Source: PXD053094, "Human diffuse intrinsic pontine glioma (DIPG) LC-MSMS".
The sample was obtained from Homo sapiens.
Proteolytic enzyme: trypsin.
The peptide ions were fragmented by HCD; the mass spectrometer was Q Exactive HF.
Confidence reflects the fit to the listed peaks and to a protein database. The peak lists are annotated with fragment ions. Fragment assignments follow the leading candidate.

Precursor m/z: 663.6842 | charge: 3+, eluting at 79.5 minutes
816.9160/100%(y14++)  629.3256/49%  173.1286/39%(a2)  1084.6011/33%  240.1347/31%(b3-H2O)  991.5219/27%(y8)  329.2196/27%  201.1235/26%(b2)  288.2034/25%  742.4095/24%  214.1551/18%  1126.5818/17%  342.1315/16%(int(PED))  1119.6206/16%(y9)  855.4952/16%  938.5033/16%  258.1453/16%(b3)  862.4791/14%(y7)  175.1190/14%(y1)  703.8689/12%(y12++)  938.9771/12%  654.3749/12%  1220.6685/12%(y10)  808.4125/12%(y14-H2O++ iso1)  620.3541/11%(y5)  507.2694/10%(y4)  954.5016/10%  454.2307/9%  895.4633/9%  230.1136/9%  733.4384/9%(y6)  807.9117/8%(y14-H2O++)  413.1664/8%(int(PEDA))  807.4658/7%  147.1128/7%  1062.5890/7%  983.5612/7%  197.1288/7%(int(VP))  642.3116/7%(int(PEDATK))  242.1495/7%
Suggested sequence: LSGVPEDATKEEILNAFR - high, 99%
Modified residues: none
Elemental formula: C87H141N23O30
Calculated mass: 1988.0215 Da
Precursor mass error: +4.7 ppm
Share of listed intensity explained: 55%
Cleavages seen: 12 of 17
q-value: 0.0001
From protein: RNA-binding protein 6 (RBM6, P78332)
Location: 460-477
Taxon: Homo sapiens
Residues whose order the peaks leave open: L1-S2, P5-E6, D7-A8, N15-F17